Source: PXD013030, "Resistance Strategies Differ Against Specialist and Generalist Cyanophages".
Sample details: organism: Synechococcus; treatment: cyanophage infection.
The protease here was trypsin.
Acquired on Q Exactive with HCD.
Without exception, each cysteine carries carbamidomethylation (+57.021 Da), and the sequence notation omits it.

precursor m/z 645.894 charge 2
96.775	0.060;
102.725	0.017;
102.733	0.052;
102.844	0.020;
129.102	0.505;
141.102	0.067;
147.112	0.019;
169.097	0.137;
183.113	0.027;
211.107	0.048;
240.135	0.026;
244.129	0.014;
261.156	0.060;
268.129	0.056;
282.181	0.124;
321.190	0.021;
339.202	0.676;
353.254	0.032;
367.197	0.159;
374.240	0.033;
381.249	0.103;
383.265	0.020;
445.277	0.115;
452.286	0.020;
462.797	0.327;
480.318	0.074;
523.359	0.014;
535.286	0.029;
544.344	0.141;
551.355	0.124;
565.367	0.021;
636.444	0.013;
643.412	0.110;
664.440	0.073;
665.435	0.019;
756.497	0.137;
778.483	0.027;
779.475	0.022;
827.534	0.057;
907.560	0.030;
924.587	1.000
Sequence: (-17.03)-QVGVPALVVALNK (firm, 99%)
Modified residues: cyclisation to pyroglutamate on the N-terminus
Matched intensity: 91%
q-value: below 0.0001
Residues whose order the peaks leave open: Q1-V2
Assigned peaks: 129.102 y1-H2O, 141.102 internal PA-CO, 147.112 y1, 169.097 internal PA, 183.113 a2, 211.107 b2, 240.135 a3, 244.129 y2-NH3, 261.156 y2, 268.129 b3, 282.181 internal PAL, 339.202 a4, 367.197 b4, 374.240 y3, 381.249 internal VPAL, 383.265 internal ALVV, 445.277 y4, 462.797 y9^2, 480.318 internal PALVV, 535.286 b6, 544.344 y5, 551.355 internal PALVVA, 643.412 y6, 756.497 y7, 827.534 y8, 907.560 y9-NH3, 924.587 y9